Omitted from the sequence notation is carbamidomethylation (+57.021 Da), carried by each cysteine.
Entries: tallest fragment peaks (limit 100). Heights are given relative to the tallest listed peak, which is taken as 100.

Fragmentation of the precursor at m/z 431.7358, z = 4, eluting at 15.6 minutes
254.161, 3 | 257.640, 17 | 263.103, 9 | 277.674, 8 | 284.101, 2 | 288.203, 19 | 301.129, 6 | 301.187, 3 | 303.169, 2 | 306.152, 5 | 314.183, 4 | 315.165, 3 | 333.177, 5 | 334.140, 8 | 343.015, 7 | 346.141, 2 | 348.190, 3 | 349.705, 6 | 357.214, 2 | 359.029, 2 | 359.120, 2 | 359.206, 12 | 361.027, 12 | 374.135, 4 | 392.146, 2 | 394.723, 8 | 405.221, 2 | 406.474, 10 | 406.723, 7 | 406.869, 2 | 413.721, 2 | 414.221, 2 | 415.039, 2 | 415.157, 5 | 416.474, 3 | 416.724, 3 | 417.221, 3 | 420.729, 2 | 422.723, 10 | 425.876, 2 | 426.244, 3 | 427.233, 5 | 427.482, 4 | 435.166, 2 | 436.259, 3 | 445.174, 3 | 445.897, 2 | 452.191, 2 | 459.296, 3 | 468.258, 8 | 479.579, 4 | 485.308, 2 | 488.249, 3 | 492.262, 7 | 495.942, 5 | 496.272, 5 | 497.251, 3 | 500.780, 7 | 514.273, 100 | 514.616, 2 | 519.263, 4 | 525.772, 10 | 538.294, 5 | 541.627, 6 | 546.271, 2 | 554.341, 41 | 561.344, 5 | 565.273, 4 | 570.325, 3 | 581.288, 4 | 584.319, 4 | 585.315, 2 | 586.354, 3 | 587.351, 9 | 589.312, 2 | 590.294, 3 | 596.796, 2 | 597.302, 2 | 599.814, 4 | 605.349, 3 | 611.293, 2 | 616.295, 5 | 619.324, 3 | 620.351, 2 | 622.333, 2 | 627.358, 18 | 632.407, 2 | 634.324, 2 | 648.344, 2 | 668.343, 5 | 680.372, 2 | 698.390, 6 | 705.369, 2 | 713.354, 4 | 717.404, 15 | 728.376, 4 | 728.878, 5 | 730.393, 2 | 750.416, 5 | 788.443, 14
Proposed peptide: THRESIEALRQDIR
Chance of being right: 0.90
PTMs: none; Chemical formula: C71H122N26O24; Calculated monoisotopic mass: 1722.9125 Da; Precursor error: +0.9 ppm; Backbone bonds with an ion: 6 of 13; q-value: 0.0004; Protein match: Myo-inositol-1-phosphate synthase (MXAN_0452, Q1DF51); Residues: 139-152; Taxon: Myxococcus xanthus; Observed mass: 1722.914 Da
Peaks accounted for: 288.203 = y(2) | 306.152 = b(5)++ | 406.474 = y(13)++++ | 406.723 = y(13)++++ isotope | 427.233 = precursor-H2O++++ | 427.482 = precursor-NH3++++ | 436.259 = y(7)++ | 479.579 = b(12)+++ | 492.262 = y(8)-NH3++ | 495.942 = y(12)+++ | 496.272 = y(12)+++ isotope | 500.780 = y(8)++ | 541.627 = y(13)+++ | 611.293 = b(5)
Another precursor seems to contribute: GGEDFAYPRPGK [z=3] - 301.187 = y(3) | 359.120 = b(4) | 554.341 = y(5) | 717.404 = y(6) | 788.443 = y(7)

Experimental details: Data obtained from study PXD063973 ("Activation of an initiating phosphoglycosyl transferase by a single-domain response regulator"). Derived from Myxococcus xanthus DK 1622. enzyme=trypsin. Mass spectrometer Orbitrap Exploris 480, fragmentation HCD.